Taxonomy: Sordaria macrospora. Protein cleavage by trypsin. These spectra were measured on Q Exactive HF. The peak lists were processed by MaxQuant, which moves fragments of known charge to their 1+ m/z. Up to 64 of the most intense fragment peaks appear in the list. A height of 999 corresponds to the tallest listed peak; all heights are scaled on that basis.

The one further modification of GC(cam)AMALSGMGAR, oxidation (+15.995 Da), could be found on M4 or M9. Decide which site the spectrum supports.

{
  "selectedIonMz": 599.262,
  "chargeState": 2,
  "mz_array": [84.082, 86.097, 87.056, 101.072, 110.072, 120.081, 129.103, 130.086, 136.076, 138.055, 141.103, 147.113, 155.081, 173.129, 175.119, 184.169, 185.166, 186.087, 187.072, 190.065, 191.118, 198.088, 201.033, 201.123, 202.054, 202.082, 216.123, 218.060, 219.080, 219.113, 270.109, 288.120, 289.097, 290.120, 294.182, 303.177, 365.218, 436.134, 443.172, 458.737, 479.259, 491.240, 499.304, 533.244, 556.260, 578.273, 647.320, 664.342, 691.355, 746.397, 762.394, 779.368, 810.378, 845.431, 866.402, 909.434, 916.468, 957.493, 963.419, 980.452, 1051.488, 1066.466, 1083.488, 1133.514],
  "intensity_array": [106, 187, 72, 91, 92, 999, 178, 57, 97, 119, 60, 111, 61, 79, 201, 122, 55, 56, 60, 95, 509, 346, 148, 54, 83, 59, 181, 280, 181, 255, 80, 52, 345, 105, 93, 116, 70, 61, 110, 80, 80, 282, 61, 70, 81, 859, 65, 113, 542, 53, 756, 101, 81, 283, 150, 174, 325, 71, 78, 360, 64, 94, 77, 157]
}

Fits M4, not M9: y6+ at 578.273, y7+ at 691.355 and y8+ at 762.394. GC(cam)AM(ox)ALSGMGAR, modified at M4.

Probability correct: 0.99
Assigned peaks: 86.097 [immonium L/I], 175.119 [y1+], 190.065 [a2+], 218.060 [b2+], 289.097 [b3+], 290.120 [int. AM(ox)A], 303.177 [y3+], 436.134 [b4+], 443.172 [b5-CH4SO+], 491.240 [y5+], 578.273 [y6+], 691.355 [y7+], 762.394 [y8+], 845.431 [y9-CH4SO+], 909.434 [y9+], 916.468 [y10-CH4SO+]